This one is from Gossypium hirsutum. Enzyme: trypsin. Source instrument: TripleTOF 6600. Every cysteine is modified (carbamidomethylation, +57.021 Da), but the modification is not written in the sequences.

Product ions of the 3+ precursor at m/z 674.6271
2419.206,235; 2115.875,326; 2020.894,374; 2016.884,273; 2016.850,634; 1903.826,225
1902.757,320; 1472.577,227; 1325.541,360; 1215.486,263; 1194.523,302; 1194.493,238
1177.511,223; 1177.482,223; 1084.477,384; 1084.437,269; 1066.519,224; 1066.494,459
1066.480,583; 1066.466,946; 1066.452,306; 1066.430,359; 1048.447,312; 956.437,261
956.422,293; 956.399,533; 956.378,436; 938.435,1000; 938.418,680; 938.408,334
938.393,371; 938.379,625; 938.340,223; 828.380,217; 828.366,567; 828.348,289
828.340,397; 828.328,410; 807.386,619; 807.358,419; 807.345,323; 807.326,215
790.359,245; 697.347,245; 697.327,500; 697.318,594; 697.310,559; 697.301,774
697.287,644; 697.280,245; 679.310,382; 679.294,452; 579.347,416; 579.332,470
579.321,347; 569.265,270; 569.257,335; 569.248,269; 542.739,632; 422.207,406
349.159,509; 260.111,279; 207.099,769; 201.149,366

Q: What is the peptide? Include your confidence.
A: HATMQQMQQMQEQMGSK, 99%

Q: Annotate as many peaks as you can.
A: 422.207 (y4), 679.310 (y6 +EQ), 807.358 (y7 +Q), 938.408 (y8 +M), 1066.466 (y9 +Q), 1194.523 (y10 +Q), 1325.541 (y11 +M), 569.248 (b5), 697.310 (b6 +Q), 349.159 (b6^2), 828.348 (b7 +M), 956.399 (b8 +Q), 1084.477 (b9 +Q), 542.739 (b9^2), 1215.486 (b10 +M), 938.379 (b16^2), 1048.447 (y9-H2O), 1177.511 (y10-NH3), 679.294 (b6-H2O), 938.393 (b8-H2O), 1066.452 (b9-H2O)